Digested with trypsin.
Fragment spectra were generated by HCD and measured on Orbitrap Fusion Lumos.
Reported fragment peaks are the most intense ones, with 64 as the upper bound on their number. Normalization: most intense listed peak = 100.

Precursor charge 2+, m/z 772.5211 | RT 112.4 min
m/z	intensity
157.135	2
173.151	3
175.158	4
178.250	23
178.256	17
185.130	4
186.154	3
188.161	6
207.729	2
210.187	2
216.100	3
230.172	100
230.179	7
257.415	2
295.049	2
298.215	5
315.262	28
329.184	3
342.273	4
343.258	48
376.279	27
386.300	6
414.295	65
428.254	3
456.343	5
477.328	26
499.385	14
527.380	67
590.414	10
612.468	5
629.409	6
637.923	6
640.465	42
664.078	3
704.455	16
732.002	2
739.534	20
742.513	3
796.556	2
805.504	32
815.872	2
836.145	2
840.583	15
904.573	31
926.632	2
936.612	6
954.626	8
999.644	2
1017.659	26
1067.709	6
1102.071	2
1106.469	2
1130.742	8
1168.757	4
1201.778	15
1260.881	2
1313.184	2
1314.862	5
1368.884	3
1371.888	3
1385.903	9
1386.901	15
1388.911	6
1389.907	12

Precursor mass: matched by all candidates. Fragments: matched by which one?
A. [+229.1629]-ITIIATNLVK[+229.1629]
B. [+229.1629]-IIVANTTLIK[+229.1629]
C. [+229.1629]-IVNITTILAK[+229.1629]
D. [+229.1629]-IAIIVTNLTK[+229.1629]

D
Matching the b and y ions to the spectrum gives 4 for A, 5 for B, 4 for C and 18 for D.

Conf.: 99%
Annotated peaks:
ion	m/z
int AI-28	157.135
int AI	185.130
int TN	216.100
whole tag	230.172
int AII	298.215
a1	315.262
int TNL	329.184
b1	343.258
y1	376.279
a2	386.300
b2	414.295
int IVTN	428.254
y2	477.328
a3	499.385
b3	527.380
y3	590.414
a4	612.468
b4	640.465
y4	704.455
b5	739.534
y5	805.504
b6	840.583
y6	904.573
a7	926.632
b7-18	936.612
b7	954.626
y7-18	999.644
y7	1017.659
b8	1067.709
y8	1130.742
b9	1168.757
y9	1201.778